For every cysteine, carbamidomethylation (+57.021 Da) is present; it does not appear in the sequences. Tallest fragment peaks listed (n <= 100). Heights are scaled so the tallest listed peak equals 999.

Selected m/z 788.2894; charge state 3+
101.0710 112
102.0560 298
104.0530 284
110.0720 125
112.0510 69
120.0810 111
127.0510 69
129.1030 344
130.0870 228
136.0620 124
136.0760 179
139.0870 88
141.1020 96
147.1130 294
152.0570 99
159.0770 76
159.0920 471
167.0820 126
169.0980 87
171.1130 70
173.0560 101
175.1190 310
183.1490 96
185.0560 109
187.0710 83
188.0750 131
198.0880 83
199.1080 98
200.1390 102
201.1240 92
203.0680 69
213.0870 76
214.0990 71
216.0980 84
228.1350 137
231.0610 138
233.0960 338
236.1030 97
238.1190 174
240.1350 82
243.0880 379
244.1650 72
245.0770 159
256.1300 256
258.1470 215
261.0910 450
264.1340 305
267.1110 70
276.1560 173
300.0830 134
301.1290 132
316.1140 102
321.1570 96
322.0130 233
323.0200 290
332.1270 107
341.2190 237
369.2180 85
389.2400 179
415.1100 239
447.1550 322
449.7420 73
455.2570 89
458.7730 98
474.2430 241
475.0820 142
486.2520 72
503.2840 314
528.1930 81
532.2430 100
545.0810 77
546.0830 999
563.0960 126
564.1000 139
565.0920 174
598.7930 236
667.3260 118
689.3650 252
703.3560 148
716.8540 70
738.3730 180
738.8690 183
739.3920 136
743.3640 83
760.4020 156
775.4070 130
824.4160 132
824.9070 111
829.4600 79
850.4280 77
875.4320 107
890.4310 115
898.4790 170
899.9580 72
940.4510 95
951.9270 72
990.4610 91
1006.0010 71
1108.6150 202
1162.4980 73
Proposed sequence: MEADIDS(+79.97)DDEGDDDAWNLEK
Match probability: 0.99
Modified residues: phosphorylation on S7
Formula: C92H136N23O46PS
Theoretical neutral mass: 2361.8468 Da
Precursor mass error: -0.2 ppm
Intensity explained: 31%
Cleavages seen: 12 of 19
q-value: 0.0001
Source protein: Zinc finger containing protein (NCU01795, Q1K552)
Location: 293-312
Organism: Neurospora crassa
Order not shown by the fragments: M1-E2, I5-E10, G11-D12
Fragment ions:
- imm(W), 159.0920
- b(2), 261.0910
- y(1)-H2O, 129.1030
- a(2), 233.0960
- b(4), 447.1550
- y(4), 503.2840
- imm(E), 102.0560
- y(1), 147.1130
- imm(M), 104.0530
- y(5), 689.3650
- y(1)-NH3, 130.0870
- y(2)-H2O, 258.1470
- y(3), 389.2400
- y(2), 276.1560
- y(6), 760.4020
- y(7), 875.4320
- b(3), 332.1270
- internal-EAD, 316.1140
- y(8), 990.4610
- y(10), 1162.4980
- y(4)-NH3, 486.2520

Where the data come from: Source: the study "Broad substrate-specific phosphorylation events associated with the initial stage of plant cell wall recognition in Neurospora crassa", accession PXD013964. The biological source of the sample is Neurospora crassa. Experimental condition: strain: FGSC 2489; genotype: wild type; medium: Vogel's salts, pre-grown on 2% sucrose; treatment: D-glucose; dose: 2 mM; time: 2 minute; extract: IMAC phosphopeptide enrichment. Protein digestion was performed with trypsin. The mass spectrometer was Q Exactive.